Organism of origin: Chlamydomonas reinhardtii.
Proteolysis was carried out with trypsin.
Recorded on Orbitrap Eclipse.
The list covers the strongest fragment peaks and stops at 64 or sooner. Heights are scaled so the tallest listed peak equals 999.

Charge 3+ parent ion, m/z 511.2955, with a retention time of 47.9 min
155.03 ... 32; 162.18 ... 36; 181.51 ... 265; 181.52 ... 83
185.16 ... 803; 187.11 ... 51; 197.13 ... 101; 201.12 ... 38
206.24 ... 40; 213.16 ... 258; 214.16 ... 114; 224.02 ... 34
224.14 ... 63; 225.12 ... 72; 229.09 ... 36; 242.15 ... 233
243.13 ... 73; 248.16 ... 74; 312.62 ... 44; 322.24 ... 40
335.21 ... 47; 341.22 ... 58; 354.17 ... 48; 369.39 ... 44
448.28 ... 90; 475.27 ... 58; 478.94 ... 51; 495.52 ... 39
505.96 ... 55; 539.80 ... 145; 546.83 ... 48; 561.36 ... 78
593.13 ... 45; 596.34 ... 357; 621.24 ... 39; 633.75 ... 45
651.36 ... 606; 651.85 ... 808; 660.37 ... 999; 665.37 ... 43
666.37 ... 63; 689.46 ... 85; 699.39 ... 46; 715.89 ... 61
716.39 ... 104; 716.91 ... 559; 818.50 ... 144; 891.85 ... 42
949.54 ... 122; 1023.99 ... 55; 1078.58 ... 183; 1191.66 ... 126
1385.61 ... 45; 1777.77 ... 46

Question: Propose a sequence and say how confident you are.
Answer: VLQLEMEKLSLTK
Assignment confidence: 99%

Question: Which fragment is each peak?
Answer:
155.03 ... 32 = unassigned; 162.18 ... 36 = unassigned; 181.51 ... 265 = unassigned; 181.52 ... 83 = unassigned
185.16 ... 803 = a2; 187.11 ... 51 = unassigned; 197.13 ... 101 = unassigned; 201.12 ... 38 = internal LS
206.24 ... 40 = unassigned; 213.16 ... 258 = b2; 214.16 ... 114 = internal LQ-CO; 224.02 ... 34 = unassigned
224.14 ... 63 = unassigned; 225.12 ... 72 = internal LE-H2O; 229.09 ... 36 = unassigned; 242.15 ... 233 = internal LQ
243.13 ... 73 = internal LE; 248.16 ... 74 = y2; 312.62 ... 44 = unassigned; 322.24 ... 40 = unassigned
335.21 ... 47 = unassigned; 341.22 ... 58 = b3; 354.17 ... 48 = unassigned; 369.39 ... 44 = unassigned
448.28 ... 90 = y4; 475.27 ... 58 = y8²⁺; 478.94 ... 51 = unassigned; 495.52 ... 39 = unassigned
505.96 ... 55 = unassigned; 539.80 ... 145 = y9²⁺; 546.83 ... 48 = unassigned; 561.36 ... 78 = y5
593.13 ... 45 = unassigned; 596.34 ... 357 = y10²⁺; 621.24 ... 39 = unassigned; 633.75 ... 45 = unassigned
651.36 ... 606 = y11-H2O²⁺; 651.85 ... 808 = y11-NH3²⁺; 660.37 ... 999 = y11²⁺; 665.37 ... 43 = unassigned
666.37 ... 63 = unassigned; 689.46 ... 85 = y6; 699.39 ... 46 = unassigned; 715.89 ... 61 = unassigned
716.39 ... 104 = unassigned; 716.91 ... 559 = y12²⁺; 818.50 ... 144 = y7; 891.85 ... 42 = unassigned
949.54 ... 122 = y8; 1023.99 ... 55 = unassigned; 1078.58 ... 183 = y9; 1191.66 ... 126 = y10
1385.61 ... 45 = unassigned; 1777.77 ... 46 = unassigned

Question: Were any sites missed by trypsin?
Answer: Missed cleavages: 1; C-terminal to K8.

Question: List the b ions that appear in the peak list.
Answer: b2 and b3.

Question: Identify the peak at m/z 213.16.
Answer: At m/z 213.16: b2, corresponding to the first 2 residues (VL), charge 1+.